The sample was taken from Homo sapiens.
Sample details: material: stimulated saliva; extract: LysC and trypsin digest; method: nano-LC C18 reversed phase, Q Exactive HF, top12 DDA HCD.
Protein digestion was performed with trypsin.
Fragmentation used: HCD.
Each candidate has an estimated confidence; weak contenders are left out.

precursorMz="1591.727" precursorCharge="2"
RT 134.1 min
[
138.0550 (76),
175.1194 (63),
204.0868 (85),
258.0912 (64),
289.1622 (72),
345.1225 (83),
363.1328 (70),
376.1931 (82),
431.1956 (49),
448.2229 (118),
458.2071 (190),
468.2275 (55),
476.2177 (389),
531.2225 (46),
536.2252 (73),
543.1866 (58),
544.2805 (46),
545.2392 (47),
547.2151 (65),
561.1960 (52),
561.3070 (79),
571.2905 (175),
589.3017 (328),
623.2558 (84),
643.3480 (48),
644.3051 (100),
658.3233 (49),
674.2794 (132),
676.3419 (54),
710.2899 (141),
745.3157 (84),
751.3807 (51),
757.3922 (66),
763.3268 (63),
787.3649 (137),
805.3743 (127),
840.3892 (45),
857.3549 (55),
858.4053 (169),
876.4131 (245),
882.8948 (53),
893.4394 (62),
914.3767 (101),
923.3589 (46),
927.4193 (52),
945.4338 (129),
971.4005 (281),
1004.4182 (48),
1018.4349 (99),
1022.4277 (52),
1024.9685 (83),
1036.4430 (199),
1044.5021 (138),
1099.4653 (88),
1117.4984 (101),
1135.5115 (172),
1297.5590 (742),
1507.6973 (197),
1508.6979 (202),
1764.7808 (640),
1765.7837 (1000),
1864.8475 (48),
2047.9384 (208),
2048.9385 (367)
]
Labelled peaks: 175.12 [y1 +R], 289.16 [y3 +GG], 376.19 [y4 +S], 536.23 [y5 +C[+57.0215]], 623.26 [y6 +S], 710.29 [y7 +S], 857.35 [y8 +F], 914.38 [y9 +G], 971.40 [y10 +G], 1099.47 [y11 +Q], 1297.56 [y13 +PT], 1507.70 [y15 +PL], 1764.78 [y17 +PC[+57.0215]], 882.89 [y17++], 2047.94 [y20 +PSV], 363.13 [b4], 476.22 [b5 +L], 589.30 [b6 +I], 805.37 [b8 +SE], 876.41 [b9 +A], 1036.44 [b10 +C[+57.0215]], 1135.51 [b11 +V], 345.12 [b4-H2O], 458.21 [b5-H2O], 571.29 [b6-H2O], 658.32 [b7-H2O], 787.36 [b8-H2O], 858.41 [b9-H2O], 1018.43 [b10-H2O], 1117.50 [b11-H2O], 448.22 [a5], 561.31 [a6], 258.09 [PC[+57.0215] internal], 468.23 [PC[+57.0215]PL internal], 1508.70 [y15 M+1], 1765.78 [y17 M+1], 2048.94 [y20 M+1]
Candidates, best first:
* SGSMLISEAC[+57.0215]VPSVPC[+57.0215]PLPTQGGFSSC[+57.0215]SGGR	99%
Modifications: carbamidomethylation on C10, carbamidomethylation on C16 and carbamidomethylation on C27
Elemental formula: C131H212N38O46S4
Bond coverage: 20 of 30
Species: Homo sapiens